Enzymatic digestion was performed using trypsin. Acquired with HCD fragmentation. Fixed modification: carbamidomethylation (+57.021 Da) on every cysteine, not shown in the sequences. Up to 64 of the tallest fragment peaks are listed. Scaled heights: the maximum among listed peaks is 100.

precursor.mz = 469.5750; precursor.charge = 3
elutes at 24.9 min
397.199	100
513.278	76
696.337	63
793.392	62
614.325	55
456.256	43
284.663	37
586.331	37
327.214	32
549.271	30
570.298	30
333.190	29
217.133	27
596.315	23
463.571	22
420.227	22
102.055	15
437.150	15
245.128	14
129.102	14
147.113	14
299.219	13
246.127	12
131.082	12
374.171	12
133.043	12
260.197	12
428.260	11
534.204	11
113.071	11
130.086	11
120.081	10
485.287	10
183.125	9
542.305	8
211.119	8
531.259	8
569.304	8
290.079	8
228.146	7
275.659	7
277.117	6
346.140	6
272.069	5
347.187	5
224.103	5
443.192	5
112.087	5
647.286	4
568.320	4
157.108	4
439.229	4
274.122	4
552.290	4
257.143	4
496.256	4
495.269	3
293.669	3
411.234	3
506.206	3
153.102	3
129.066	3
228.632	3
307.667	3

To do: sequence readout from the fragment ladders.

The precursor is at m/z 469.5750, its charge is 3+, and its neutral mass is 1405.703 Da.

y ions read from the C-terminal end; the starting point is water plus a proton (19.018):
y1 147.113: +128.095 = K
y2 260.197: +113.084 = L/I
y3 420.227: +160.030 = C(+57.02)
y4 549.271: +129.044 = E
y5 696.337: +147.066 = F
y6 793.392: +97.055 = P
Step from the last y ion to MH+: 613.32 = a gap (residues unknown)

b-ion ladder, read starting at the N-terminus, from a single proton (1.007):
b2 228.146: +227.139 = possibly A + R, or L/I + N, or Q + V
b3 327.214: +99.068 = V
b4 456.256: +129.042 = E
b5 513.278: +57.022 = G
b6 614.325: +101.047 = T

Together the steps give [227.139]VEGTPFECLK, with each open stretch written as its mass. L is written for L/I.

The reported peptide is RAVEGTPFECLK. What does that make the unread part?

- RA: calculated 227.138, observed 227.139
Total: 1405.702 Da calculated, 1405.703 Da from the precursor.

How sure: secure
Explained peaks: y1 at 147.11 | y2 at 260.20 | y3 at 420.23 | y4 at 549.27 | y5 at 696.34 | y6 at 793.39 | y6(2+) at 397.20 | b2 at 228.15 | b3 at 327.21 | b4 at 456.26 | b4(2+) at 228.63 | b5 at 513.28 | b5(2+) at 257.14 | b6 at 614.33 | b6(2+) at 307.67 | y1-H2O at 129.10 | y1-NH3 at 130.09 | y4-H2O at 531.26 | b2-NH3 at 211.12 | b4-NH3 at 439.23 | b5-H2O at 495.27 | b5-NH3 at 496.26 | b6-H2O at 596.32 | b7-H2O(2+) at 347.19 | a3 at 299.22 | a4 at 428.26 | a5 at 485.29 | a6 at 586.33 | precursor-H2O(3+) at 463.57 | int PF-CO at 217.13 | int PF at 245.13 | int CL-CO at 246.13 | int EC-H2O at 272.07 | int CL at 274.12 | int FE at 277.12 | int EC at 290.08 | int PFE at 374.17 | int FEC at 437.15 | int PFEC at 534.20 | int PFECL at 647.29 | imm(E) at 102.06 | imm(R-NH3) at 112.09 | imm(F) at 120.08 | imm(C(cam)) at 133.04